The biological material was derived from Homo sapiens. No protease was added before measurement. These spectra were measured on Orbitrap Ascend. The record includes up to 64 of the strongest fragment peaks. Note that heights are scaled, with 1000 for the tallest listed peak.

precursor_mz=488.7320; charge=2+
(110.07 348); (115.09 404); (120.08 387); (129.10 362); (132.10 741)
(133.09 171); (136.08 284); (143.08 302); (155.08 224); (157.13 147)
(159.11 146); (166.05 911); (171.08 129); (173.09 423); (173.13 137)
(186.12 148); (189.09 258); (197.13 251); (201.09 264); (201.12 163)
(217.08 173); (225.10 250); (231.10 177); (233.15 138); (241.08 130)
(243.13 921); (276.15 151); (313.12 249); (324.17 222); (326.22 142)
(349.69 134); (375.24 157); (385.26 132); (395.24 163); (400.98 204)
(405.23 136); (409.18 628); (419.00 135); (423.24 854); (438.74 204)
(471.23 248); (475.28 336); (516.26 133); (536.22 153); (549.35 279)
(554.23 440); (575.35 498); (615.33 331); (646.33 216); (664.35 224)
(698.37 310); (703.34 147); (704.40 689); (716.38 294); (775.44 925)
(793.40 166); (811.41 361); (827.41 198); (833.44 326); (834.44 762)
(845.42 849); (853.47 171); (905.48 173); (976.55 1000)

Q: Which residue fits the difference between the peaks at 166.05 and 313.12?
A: Gap 147.07: phenylalanine (F), residue mass 147.07.

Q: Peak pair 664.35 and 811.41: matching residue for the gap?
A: The two peaks differ by 147.06; this matches phenylalanine (F), residue mass 147.07.

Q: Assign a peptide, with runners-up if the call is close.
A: HSVVPGSFM[+15.9949]
Certainty: 99%
Other possibilities: none close

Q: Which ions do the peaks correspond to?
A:
166.05 y1 +M[+15.9949]
313.12 y2 +F
554.23 y5 +PGS
225.10 b2 +HS
324.17 b3 +V
423.24 b4 +V
664.35 b7 +PGS
811.41 b8 +F
536.22 y5-18
405.23 b4-18
646.33 b7-18
793.40 b8-18
395.24 a4
110.07 imm(H)
120.08 imm(F)

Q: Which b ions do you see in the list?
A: b2, b3, b4, b7 and b8.

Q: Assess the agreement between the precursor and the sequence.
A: Since the calculated m/z is 488.7315, the error works out to +1.1 ppm.